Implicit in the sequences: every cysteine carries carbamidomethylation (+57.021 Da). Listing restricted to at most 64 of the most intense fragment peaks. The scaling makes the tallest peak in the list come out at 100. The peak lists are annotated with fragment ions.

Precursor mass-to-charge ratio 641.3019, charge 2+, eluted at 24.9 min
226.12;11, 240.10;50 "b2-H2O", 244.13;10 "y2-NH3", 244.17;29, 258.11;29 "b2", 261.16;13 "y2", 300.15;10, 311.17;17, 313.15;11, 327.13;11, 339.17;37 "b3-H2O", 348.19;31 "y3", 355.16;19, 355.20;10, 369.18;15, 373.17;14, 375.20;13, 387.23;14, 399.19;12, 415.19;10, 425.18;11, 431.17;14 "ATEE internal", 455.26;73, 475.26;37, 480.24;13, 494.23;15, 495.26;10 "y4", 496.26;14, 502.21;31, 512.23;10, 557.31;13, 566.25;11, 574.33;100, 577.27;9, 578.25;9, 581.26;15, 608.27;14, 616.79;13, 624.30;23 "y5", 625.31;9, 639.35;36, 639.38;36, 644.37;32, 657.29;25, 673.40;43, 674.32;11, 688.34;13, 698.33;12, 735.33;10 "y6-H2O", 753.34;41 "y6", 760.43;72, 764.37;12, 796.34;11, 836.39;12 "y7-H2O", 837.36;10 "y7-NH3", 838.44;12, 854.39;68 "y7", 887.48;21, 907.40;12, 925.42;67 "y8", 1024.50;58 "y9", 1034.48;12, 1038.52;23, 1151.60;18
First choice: EQVATEEFSNK
Conf.: high
Other contenders: none
Modified residues: none
Chemical formula: C54H84N14O22
Theoretical neutral mass: 1280.5885 Da
Precursor mass error: +0.6 ppm
Backbone bonds with an ion: 8 of 10
Measured neutral mass: 1280.589 Da

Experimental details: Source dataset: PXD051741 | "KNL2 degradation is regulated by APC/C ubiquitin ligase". Sample source (organism): Arabidopsis thaliana. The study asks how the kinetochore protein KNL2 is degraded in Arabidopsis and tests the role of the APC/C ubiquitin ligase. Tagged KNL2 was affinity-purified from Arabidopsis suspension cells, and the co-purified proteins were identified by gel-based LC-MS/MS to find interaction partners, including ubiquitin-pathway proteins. Sample details: extract: IgG bead affinity purification, in-gel tryptic digest. Digestion of the proteins employed trypsin. Note that the instrument was maXis.